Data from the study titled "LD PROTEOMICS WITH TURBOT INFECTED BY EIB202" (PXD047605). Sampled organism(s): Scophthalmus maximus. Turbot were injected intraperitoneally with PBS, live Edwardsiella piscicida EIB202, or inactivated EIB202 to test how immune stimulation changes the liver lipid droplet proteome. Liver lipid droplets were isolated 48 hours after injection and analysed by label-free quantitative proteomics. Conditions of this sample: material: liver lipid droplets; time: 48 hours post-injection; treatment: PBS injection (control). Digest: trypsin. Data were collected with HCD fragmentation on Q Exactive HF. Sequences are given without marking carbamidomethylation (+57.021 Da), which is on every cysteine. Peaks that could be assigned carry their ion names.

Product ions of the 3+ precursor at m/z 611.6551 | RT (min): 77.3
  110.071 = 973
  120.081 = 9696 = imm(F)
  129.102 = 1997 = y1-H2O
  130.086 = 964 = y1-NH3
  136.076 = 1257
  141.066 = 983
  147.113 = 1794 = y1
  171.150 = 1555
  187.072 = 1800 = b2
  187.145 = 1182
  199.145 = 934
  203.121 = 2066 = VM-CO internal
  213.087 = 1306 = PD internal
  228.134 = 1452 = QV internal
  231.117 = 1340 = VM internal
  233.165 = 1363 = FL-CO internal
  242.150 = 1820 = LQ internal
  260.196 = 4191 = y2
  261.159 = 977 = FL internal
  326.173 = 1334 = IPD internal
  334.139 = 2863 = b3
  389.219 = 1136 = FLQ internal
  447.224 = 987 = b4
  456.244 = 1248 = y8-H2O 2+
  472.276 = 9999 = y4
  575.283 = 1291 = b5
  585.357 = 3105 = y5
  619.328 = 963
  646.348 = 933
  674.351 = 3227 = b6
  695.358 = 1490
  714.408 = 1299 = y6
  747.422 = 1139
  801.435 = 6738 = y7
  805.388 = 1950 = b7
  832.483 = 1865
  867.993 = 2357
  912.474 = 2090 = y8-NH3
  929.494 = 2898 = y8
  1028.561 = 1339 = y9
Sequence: ADFLQVMVQSEIPDIK
Reliability: 99%
Other candidates: none
Chemical formula: C82H133N19O26S | Matched intensity: 82% | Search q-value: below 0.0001